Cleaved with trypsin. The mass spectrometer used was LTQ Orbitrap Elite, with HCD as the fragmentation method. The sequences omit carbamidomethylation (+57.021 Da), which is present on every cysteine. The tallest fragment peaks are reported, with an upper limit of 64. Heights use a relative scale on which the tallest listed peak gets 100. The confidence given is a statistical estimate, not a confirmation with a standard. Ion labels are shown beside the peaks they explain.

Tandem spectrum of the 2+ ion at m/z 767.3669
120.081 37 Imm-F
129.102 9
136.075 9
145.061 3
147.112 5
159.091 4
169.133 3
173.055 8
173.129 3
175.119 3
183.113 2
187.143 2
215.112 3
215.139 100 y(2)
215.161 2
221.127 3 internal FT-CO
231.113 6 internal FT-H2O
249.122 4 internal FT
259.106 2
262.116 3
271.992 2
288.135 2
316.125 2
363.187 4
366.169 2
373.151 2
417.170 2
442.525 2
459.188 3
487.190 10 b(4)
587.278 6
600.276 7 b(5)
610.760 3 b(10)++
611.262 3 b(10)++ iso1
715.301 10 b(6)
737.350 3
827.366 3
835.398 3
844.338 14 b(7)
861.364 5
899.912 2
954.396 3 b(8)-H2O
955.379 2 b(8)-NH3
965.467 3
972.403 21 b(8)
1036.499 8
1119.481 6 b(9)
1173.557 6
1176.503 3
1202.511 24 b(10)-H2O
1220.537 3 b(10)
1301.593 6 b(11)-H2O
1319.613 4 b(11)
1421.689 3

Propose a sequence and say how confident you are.
- DSFHLDEQFTVPV (99%)

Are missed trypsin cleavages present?
No site was missed.